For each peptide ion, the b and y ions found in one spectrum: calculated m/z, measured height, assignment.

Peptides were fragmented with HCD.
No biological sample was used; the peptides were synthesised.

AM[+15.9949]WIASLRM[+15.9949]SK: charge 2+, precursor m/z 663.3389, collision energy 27
147.113 21 y1+
219.080 53 b2+
234.145 4 y2+
405.159 54 b3+
518.243 14 b4+
537.281 7 y4+
554.303 67 y9++
627.820 16 y10++
650.365 6 y5+
737.397 31 y6+
808.435 100 y7+
921.519 46 y8+
1107.598 60 y9+

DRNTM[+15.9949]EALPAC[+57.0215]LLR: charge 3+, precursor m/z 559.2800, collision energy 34
175.119 14 y1+
244.117 1 b4++
272.135 2 b2+
281.163 1 y4++
288.203 3 y2+
316.681 1 y5++
317.634 7 b5++
365.207 47 y6++
382.156 24 b6++
386.178 5 b3+
401.287 4 y3+
417.674 8 b7++
421.749 2 y7++
474.216 1 b8++
487.226 6 b4+
522.743 1 b9++
558.261 1 b10++
561.318 14 y4+
632.355 16 y5+
634.261 6 b5+
729.408 100 y6+
763.304 24 b6+
834.341 28 b7+
842.492 7 y7+
913.529 1 y8+
947.425 8 b8+
1042.571 1 y9+

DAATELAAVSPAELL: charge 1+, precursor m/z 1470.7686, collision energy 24
245.186 1 y2+
258.108 1 b3+
359.156 1 b4+
374.229 1 y3+
445.266 1 y4+
488.199 4 b5+
542.318 39 y5+
601.283 13 b6+
629.350 60 y6+
672.320 32 b7+
728.419 11 y7+
743.357 86 b8+
799.456 13 y8+
842.425 100 b9+
870.493 8 y9+
929.457 63 b10+
983.577 3 y10+
1026.510 1 b11+
1097.547 3 b12+
1112.620 1 y11+
1213.667 1 y12+
1226.590 7 b13+
1284.705 1 y13+
1339.674 10 b14+